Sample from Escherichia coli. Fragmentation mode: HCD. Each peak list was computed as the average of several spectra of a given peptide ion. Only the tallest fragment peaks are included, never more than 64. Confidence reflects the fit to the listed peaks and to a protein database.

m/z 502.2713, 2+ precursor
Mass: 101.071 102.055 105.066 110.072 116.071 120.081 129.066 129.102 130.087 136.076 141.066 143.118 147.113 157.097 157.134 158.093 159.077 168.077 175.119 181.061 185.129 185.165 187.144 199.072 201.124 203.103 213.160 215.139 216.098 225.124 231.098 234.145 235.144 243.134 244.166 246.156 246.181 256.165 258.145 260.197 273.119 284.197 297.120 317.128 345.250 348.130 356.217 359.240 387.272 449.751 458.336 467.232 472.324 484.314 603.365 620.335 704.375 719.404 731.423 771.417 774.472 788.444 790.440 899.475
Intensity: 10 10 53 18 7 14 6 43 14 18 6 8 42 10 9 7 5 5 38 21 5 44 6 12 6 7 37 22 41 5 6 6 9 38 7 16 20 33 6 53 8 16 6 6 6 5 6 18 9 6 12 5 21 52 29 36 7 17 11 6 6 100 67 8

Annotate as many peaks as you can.
175.119: y1 +R
246.156: y2 +A
359.240: y3 +I
472.324: y4 +L
603.365: y5 +M
731.423: y6 +Q
788.444: y7 +G
216.098: b2 +SQ
273.119: b3 +G
158.093: y1-NH3
771.417: y7-NH3
899.475: y8-NH3
199.072: b2-NH3
317.128: GQM internal
101.071: imm(Q)

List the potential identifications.
SQGQMLIAR [99%]

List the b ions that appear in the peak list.
b2 and b3.